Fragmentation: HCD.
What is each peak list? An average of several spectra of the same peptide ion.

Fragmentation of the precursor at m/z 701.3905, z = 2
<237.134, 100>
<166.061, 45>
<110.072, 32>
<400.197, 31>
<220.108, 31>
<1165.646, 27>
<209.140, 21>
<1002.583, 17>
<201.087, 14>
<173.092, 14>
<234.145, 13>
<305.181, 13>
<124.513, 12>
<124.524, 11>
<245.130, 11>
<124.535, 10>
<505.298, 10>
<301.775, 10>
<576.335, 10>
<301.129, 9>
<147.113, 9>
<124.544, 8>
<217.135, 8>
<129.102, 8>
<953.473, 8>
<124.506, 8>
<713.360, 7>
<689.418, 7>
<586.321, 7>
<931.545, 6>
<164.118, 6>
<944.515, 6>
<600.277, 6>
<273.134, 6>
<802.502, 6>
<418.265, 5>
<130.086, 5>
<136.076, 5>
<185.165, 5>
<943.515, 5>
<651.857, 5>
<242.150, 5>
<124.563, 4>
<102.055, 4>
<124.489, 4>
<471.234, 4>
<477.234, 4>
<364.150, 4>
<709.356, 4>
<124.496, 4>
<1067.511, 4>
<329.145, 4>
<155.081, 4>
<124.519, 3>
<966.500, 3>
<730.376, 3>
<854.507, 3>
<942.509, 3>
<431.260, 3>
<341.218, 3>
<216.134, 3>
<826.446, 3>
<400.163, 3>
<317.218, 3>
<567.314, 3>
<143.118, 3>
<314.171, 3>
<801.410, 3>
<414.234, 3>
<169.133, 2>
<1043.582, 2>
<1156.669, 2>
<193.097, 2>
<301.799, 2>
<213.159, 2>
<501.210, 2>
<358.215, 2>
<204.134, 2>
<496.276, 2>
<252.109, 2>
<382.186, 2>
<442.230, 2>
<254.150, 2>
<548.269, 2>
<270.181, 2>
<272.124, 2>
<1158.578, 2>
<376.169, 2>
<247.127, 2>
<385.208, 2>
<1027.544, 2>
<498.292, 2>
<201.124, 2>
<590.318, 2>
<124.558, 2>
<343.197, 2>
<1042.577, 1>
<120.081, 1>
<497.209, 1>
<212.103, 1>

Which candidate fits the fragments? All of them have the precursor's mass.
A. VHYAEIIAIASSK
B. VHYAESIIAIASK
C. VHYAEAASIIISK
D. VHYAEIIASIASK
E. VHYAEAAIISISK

VHYAEIIASIASK, option D. Matched b and y ions: 16 for A, 13 for B, 11 for C, 18 for D and 11 for E.

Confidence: 0.99
Ion assignments: 237.134 [b2] | 110.072 [immonium H] | 400.197 [b3] | 1165.646 [y11] | 209.140 [a2] | 1002.583 [y10] | 201.087 [int. AE] | 173.092 [int. AE-CO] | 234.145 [y2] | 305.181 [y3] | 505.298 [y5] | 576.335 [y6] | 301.129 [int. HY] | 147.113 [y1] | 129.102 [y1-H2O] | 713.360 [b6] | 689.418 [y7] | 931.545 [y9] | 600.277 [b5] | 273.134 [int. HY-CO] | 802.502 [y8] | 418.265 [y4] | 130.086 [y1-NH3] | 136.076 [immonium Y] | 651.857 [y12(2+)] | 102.055 [immonium E] | 471.234 [b4] | 477.234 [int. YAEI] | 364.150 [int. YAE] | 966.500 [b9-H2O] | 216.134 [y2-H2O] | 826.446 [b7] | 314.171 [int. AEI] | 501.210 [int. HYAE] | 382.186 [b3-H2O] | 201.124 [int. SI] | 343.197 [int. ASIA]